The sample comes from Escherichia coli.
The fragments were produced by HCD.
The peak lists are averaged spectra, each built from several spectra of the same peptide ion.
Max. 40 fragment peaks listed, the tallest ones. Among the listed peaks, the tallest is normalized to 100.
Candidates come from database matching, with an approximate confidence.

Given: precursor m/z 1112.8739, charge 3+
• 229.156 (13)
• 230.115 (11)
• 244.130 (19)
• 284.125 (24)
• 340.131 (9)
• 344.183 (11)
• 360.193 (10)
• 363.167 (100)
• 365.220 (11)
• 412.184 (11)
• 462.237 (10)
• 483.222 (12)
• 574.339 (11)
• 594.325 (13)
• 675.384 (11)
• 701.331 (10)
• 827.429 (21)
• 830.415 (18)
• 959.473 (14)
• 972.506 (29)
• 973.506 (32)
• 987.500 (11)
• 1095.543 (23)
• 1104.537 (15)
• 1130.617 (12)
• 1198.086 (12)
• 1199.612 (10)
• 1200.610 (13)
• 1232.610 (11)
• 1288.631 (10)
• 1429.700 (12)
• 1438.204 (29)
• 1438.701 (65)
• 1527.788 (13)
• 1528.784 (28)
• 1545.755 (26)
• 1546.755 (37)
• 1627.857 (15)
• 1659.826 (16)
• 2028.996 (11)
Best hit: SQFVPADQAFAFDFQQNQHDLNLTWQIK, probability 60%; or something else, probability 40%
Assignments:
- internal PAD, 284.125
- b3, 363.167
- internal PADQ, 412.184
- b4, 462.237
- internal PADQA, 483.222
- y4, 574.339
- y5, 675.384
- y9, 1130.617
- y20²⁺, 1232.610
- y24²⁺, 1438.204
- y24²⁺ isotope, 1438.701